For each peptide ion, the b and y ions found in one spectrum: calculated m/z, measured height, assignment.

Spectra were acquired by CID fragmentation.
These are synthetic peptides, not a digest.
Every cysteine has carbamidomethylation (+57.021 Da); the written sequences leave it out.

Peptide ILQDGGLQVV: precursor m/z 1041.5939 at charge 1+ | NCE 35
345.2133[1] y3
355.2340[1] b3
458.2973[1] y4
470.2609[2] b4
515.3188[1] y5
527.2824[1] b5
572.3402[3] y6
584.3038[7] b6
687.3672[3] y7
697.3879[19] b7
815.4258[9] y8
825.4465[37] b8
924.5149[100] b9
928.5098[1] y9

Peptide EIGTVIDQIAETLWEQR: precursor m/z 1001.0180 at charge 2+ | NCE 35
300.1554[2] b3
303.1775[2] y2
401.2031[20] b4
432.2201[4] y3
500.2715[4] b5
573.3011[5] y9++
613.3555[5] b6
618.2994[16] y4
637.3304[3] y10++
728.3825[17] b7
731.3835[100] y5
751.3859[4] y12++
800.9201[11] y13++
832.4312[10] y6
851.4440[8] y14++
856.4411[14] b8
936.4967[18] y16++
961.4738[5] y7
969.5251[14] b9
1032.5109[7] y8
1040.5623[1] b10
1145.5950[3] y9
1169.6049[1] b11
1270.6525[3] b12
1273.6536[4] y10
1383.7366[4] b13
1388.6804[7] y11
1501.7645[7] y12
1600.8330[3] y13
1698.8585[1] b15
1758.9021[4] y15

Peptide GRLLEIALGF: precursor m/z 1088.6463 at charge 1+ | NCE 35
327.2139[3] b3
336.1918[3] y3
407.2289[1] y4
440.2980[16] b4
520.3130[2] y5
569.3406[100] b5
649.3555[2] y6
682.4246[25] b6
753.4617[41] b7
762.4396[2] y7
866.5458[55] b8
875.5237[1] y8
923.5673[84] b9
1031.6248[8] y9

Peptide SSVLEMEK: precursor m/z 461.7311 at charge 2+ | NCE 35
147.1128[13] y1
175.0713[27] b2
268.6229[1] y4++
274.1397[13] b3
276.1554[10] y2
325.1649[1] y5++
374.6991[25] y6++
387.2238[12] b4
407.1959[14] y3
418.2151[6] y7++
516.2664[4] b5
536.2385[36] y4
647.3069[5] b6
649.3225[100] y5
748.3909[82] y6
776.3495[16] b7
835.4230[4] y7

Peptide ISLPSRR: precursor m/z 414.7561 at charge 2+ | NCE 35
175.1190[42] y1
201.1234[20] b2
258.1561[84] y4++
314.6981[67] y5++
331.2201[3] y2
358.2141[60] y6++
411.2602[1] b4
418.2521[2] y3
498.2922[79] b5
515.3049[100] y4
628.3889[12] y5
654.3933[41] b6
715.4210[13] y6

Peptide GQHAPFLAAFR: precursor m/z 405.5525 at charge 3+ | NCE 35
161.5973[1] y2++
162.0768[1] b3++
175.1190[1] y1
186.0873[1] b2
197.1159[1] y3++
197.5953[1] b4++
246.1217[1] b5++
322.1874[19] y2
323.1462[4] b3
362.7107[70] y6++
376.1979[100] b7++
393.2245[46] y3
394.1833[13] b4
411.2371[1] y7++
411.7165[32] b8++
447.2350[16] b9++
464.2616[86] y4
491.2361[1] b5
515.2851[2] y9++
520.7692[1] b10++
577.3456[13] y5
579.3143[1] y10++
638.3045[14] b6
724.4141[1] y6
751.3886[10] b7
821.4669[1] y7
822.4257[1] b8
893.4628[1] b9

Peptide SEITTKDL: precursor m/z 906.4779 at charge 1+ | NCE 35
330.1660[5] b3
375.2238[16] y3
431.2137[8] b4
476.2715[16] y4
532.2613[11] b5
577.3192[26] y5
660.3563[11] b6
690.4033[29] y6
775.3832[100] b7
819.4458[1] y7

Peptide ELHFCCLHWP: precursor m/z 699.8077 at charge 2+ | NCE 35
243.1339[1] b2
302.1499[7] y2
344.1496[1] b5++
380.1928[5] b3
424.1649[1] b6++
439.2088[4] y3
480.7069[1] b7++
510.2149[1] y7++
527.2612[4] b4
549.2364[27] b8++
552.2929[2] y4
578.7444[33] y8++
635.2864[11] y9++
642.2761[100] b9++
687.2919[5] b5
712.3235[2] y5
847.3226[1] b6
872.3542[7] y6
960.4066[6] b7
1019.4226[11] y7
1097.4656[22] b8
1156.4816[1] y8
1269.5656[1] y9
1283.5448[1] b9

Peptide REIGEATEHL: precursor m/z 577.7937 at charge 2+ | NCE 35
269.1608[19] y2
286.1510[1] b2
293.1532[1] b5++
350.1690[1] y6++
379.1956[1] b7++
398.2034[2] y3
399.2350[2] b3
435.2218[2] y8++
443.7169[1] b8++
456.2565[2] b4
512.2463[100] b9++
570.2882[3] y5
585.2991[12] b5
656.3362[8] b6
699.3308[1] y6
756.3522[2] y7
757.3839[12] b7
869.4363[5] y8
886.4265[74] b8
998.4789[1] y9
1023.4854[2] b9

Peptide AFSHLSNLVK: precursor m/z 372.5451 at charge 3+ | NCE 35
147.1128[1] y1
180.1363[1] y3++
219.1128[8] b2
222.1055[1] b4++
237.1577[1] y4++
246.1812[1] y2
278.6476[1] b5++
280.6738[1] y5++
306.1448[1] b3
322.1635[1] b6++
337.2158[8] y6++
359.2653[1] y3
379.1850[1] b7++
405.7452[2] y7++
435.7271[1] b8++
443.2037[1] b4
449.2613[100] y8++
473.3082[1] y4
485.2613[1] b9++
522.7955[35] y9++
556.2878[1] b5
560.3402[2] y5
643.3198[1] b6
673.4243[2] y6
757.3628[1] b7
810.4832[1] y7
870.4468[1] b8
897.5153[1] y8

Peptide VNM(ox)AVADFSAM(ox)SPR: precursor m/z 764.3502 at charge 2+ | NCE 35
214.1186[1] b2
272.1717[5] y2
359.2037[14] y3
361.1540[6] b3
406.1920[1] y7++
432.1911[16] b4
499.2240[1] y9++
506.2391[10] y4
531.2595[25] b5
577.2762[18] y5
584.2768[1] y11++
602.2966[11] b6
657.7945[14] y12++
664.3083[33] y6
714.8159[6] y13++
717.3236[12] b7
811.3767[23] y7
864.3920[13] b8
926.4036[41] y8
951.4241[6] b9
997.4407[100] y9
1022.4612[4] b10
1096.5092[22] y10
1167.5463[14] y11
1169.4966[12] b11
1256.5286[5] b12
1314.5817[2] y12
1353.5813[1] b13
1428.6246[1] y13

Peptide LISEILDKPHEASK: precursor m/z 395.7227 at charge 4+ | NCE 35
147.1128[1] y1
153.0946[1] y3++
191.0993[1] y5+++
227.1754[5] b2
234.1448[1] y2
266.1486[1] y7+++
286.1454[1] y5++
304.4909[1] y8+++
305.1819[1] y3
314.2074[1] b3
334.6718[1] y6++
342.1856[1] y9+++
379.8803[3] y10+++
382.8888[1] b10+++
422.8945[1] y11+++
425.9030[1] b11+++
434.2245[1] y4
443.2500[1] b4
449.5820[1] b12+++
451.9052[100] y12+++
456.2327[3] y8++
478.5927[1] b13+++
489.5998[15] y13+++
505.3000[1] b9++
512.7747[4] y9++
556.3341[1] b5
569.3168[5] y10++
573.8295[1] b10++
633.8381[1] y11++
668.3362[1] y6
669.4182[1] b6
673.8694[1] b12++
677.3541[1] y12++
733.8961[1] y13++
784.4451[1] b7
911.4581[1] y8
912.5400[1] b8
1024.5422[1] y9

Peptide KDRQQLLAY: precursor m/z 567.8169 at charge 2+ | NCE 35
182.0812[4] y1
244.1292[2] b2
253.1183[7] y2
264.6481[1] b4++
328.6774[2] b5++
366.2024[2] y3
385.2194[13] b6++
400.2303[2] b3
441.7614[63] b7++
446.2560[1] y7++
477.2800[100] b8++
479.2864[1] y4
528.2889[7] b4
607.3450[2] y5
656.3475[5] b5
735.4036[1] y6
769.4315[13] b6
882.5156[11] b7
891.5047[10] y7
953.5527[3] b8
1006.5316[8] y8